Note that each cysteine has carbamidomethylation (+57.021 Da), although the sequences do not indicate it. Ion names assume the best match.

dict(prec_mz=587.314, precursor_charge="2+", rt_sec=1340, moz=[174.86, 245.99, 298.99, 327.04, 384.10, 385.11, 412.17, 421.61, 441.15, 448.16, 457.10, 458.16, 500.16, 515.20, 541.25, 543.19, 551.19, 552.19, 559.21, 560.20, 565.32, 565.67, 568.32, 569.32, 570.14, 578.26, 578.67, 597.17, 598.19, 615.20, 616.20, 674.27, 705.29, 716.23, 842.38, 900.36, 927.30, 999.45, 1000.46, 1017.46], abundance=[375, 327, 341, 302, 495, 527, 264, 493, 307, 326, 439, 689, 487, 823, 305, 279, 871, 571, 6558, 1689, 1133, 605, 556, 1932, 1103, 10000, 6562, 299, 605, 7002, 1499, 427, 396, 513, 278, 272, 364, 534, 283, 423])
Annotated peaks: 578.26 -> precursor-H2O++ | 615.20 -> b5 | 559.21 -> y5 | 560.20 -> y5 M+1 | 616.20 -> b5 M+1 | 458.16 -> y4 | 598.19 -> b5-NH3 | 716.23 -> b6 | 500.16 -> b4 | 674.27 -> y6 | 1017.46 -> y9 | 441.15 -> y4-NH3 | 541.25 -> y5-H2O | 597.17 -> b5-H2O | 900.36 -> b8
Candidate: RTLEDTPSVR (99%)
PTMs: none
Elemental formula: C48H84N16O18
Calculated monoisotopic mass: 1172.6149 Da
Cleavages seen: 5 of 9
Protein match: Large ribosomal subunit protein uL30 (rpmD, B5ZYV3)
Observed mass: 1172.613 Da
Order not fixed by the main ion series: T2-E4, P7-S8, V9-R10

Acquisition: Sample organism: Rhizobium cf. leguminosarum. Proteolytic enzyme: trypsin. The measurements used LTQ Orbitrap Elite as the mass spectrometer and CID for fragmentation. Low-resolution MS/MS; allow 0.5 m/z on fragment masses.